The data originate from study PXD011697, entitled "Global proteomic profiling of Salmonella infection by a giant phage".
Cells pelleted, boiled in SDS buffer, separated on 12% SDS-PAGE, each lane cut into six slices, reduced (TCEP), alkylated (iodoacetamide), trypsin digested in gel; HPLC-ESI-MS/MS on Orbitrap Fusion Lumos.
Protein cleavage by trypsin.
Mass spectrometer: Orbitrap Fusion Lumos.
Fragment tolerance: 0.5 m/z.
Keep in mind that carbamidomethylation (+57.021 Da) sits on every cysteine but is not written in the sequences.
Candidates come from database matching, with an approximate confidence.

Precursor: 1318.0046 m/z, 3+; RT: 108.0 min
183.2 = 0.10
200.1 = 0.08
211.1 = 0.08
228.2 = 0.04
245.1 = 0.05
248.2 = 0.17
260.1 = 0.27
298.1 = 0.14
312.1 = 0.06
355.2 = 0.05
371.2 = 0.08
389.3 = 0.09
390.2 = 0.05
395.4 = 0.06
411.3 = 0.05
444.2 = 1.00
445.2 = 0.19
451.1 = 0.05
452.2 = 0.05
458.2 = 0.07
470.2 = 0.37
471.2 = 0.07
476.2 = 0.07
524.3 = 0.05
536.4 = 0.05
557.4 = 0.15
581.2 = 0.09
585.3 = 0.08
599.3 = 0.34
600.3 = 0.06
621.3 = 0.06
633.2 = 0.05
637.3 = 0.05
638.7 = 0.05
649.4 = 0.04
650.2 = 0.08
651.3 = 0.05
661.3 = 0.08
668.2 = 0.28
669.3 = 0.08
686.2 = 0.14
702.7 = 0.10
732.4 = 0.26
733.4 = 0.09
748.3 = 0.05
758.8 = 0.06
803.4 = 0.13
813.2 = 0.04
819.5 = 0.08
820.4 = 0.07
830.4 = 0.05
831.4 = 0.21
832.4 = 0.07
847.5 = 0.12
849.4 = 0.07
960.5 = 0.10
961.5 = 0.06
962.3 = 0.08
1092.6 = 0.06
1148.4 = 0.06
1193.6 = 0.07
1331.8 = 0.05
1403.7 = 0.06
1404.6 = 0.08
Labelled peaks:
mz,ion
248.2,y2+ +TK
444.2,y4+ +PV
557.4,y5+ +I
819.5,y7+ +YV
1092.6,y10+ +TGD
1193.6,y11+ +T
1403.7,y13+ +PI
702.7,y13++
211.1,b2+ +[Gln->pyro-Glu]-QV
298.1,b3+ +S
355.2,b4+ +G
470.2,b5+ +D
599.3,b6+ +E
686.2,b7+ +S
849.4,b8+ +Y
962.3,b9+ +L
1148.4,b11+ +DA
452.2,b5-H2O+
581.2,b6-H2O+
668.2,b7-H2O+
831.4,b8-H2O+
183.2,a2+
445.2,y4+ isotope
471.2,b5+ isotope
600.3,b6+ isotope
669.3,b7-H2O+ isotope
832.4,b8-H2O+ isotope
Proposed peptides:
1. [Gln->pyro-Glu]-QVSGDESYLDAAPLAELHAPAGM[Oxidation]ILPITTGDYVIPVTK, probability 0.90
Elemental formula: C178H279N41O58S
Matched intensity: 60%
Bonds covered: 16 of 37
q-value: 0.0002
Measured neutral mass: 3950.992 Da